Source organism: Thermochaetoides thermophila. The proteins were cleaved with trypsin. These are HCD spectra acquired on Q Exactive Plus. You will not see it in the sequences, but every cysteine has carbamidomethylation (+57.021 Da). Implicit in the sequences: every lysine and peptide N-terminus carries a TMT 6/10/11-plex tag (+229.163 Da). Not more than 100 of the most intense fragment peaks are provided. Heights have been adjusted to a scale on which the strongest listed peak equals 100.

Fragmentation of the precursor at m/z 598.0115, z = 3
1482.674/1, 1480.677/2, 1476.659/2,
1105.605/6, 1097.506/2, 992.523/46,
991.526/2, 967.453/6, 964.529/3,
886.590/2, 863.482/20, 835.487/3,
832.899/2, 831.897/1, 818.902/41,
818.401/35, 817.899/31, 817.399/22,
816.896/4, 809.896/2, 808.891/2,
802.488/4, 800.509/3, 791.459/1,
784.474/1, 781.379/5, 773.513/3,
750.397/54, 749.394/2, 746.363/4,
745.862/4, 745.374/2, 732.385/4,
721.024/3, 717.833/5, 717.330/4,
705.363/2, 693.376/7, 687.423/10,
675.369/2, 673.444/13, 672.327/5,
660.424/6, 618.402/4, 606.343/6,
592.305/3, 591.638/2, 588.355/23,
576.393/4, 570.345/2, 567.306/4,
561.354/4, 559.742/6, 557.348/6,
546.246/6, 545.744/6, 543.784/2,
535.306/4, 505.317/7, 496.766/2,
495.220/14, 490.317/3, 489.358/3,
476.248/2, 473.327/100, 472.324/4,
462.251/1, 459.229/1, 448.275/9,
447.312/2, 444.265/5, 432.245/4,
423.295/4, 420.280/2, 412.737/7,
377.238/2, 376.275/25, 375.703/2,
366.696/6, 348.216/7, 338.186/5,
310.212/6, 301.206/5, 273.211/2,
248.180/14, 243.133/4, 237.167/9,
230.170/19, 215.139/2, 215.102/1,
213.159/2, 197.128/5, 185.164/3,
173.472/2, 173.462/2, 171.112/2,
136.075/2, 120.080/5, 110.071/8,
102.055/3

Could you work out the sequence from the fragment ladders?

The precursor appears at m/z 598.0115 with charge 3+; its neutral mass is 1791.013 Da.

y series, C-terminal residue first, counted from water plus a proton (19.018):
y1 376.275: +357.257 = K(+229.16)
y2 473.327: +97.052 = P
y3 588.355: +115.028 = D
y4 687.423: +99.068 = V
y5 800.509: +113.086 = L/I
Taking the last y ion from MH+ leaves 991.51 = residues left unassigned

b ladder (N-terminus first), start = proton (1.007):
b1 377.238: +376.231 = F with the terminal +229.16
b2 448.275: +71.037 = A
b3 535.306: +87.031 = S
b4 606.343: +71.037 = A
b5 693.376: +87.033 = S
b6 750.397: +57.021 = G
b7 863.482: +113.085 = L/I
b8 992.523: +129.041 = E
b9 1105.605: +113.082 = L/I

Result: FASASGLELVDPK, 1791.018 Da (calculated). These steps cannot tell L from I.

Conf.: firm, 99%
Peaks accounted for: 102.06 (E immonium); 120.08 (F immonium); 171.11 (int(GL)); 185.16 (int(LV-CO)); 213.16 (int(LV)); 215.10 (int(VD)); 215.14 (int(LE-CO)); 230.17 (cleaved tag); 237.17 (y2 2+); 243.13 (int(LE)); 376.28 (y1); 377.24 (b1); 420.28 (a2); 448.28 (b2); 473.33 (y2); 535.31 (b3); 570.35 (y3-H2O); 588.36 (y3); 606.34 (b4); 675.37 (b5-H2O); 687.42 (y4); 693.38 (b5); 732.39 (b6-H2O); 750.40 (b6); 800.51 (y5); 835.49 (a7); 863.48 (b7); 964.53 (a8); 992.52 (b8); 1105.61 (b9)